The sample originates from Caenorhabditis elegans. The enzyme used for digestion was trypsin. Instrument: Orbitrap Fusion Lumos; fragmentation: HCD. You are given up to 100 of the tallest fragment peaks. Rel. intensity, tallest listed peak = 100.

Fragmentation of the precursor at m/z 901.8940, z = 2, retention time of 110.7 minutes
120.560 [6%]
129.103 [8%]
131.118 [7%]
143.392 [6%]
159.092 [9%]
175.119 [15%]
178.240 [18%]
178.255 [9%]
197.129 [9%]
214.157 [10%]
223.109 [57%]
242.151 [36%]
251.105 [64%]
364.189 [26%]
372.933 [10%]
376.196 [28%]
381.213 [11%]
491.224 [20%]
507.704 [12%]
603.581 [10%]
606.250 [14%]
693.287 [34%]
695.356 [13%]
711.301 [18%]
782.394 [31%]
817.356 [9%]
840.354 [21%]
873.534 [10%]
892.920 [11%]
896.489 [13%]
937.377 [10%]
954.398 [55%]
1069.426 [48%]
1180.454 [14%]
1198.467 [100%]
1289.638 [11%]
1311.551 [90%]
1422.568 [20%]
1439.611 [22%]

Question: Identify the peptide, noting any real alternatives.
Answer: SYLQIEDNFSDDNSR, secure

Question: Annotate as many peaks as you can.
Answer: 175.119 y1+; 376.196 y3+; 491.224 y4+; 606.250 y5+; 693.287 y6+; 840.354 y7+; 954.398 y8+; 1069.426 y9+; 1198.467 y10+; 1311.551 y11+; 1439.611 y12+; 251.105 b2+; 364.189 b3+; 937.377 y8-NH3+; 1180.454 y10-H2O+; 711.301 y12-H2O++; 223.109 a2+; 214.157 int. LQ-CO; 242.151 int. LQ

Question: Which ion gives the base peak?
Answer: At m/z 1198.467: y10+, corresponding to the last 10 residues (EDNFSDDNSR), charge 1+.

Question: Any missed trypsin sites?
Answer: No missed sites.

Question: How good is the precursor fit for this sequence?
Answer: With a calculated m/z of 901.8950, the error comes to -1.1 ppm.

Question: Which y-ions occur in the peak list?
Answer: y1, y3, y4, y5, y6, y7, y8, y9, y10, y11 and y12.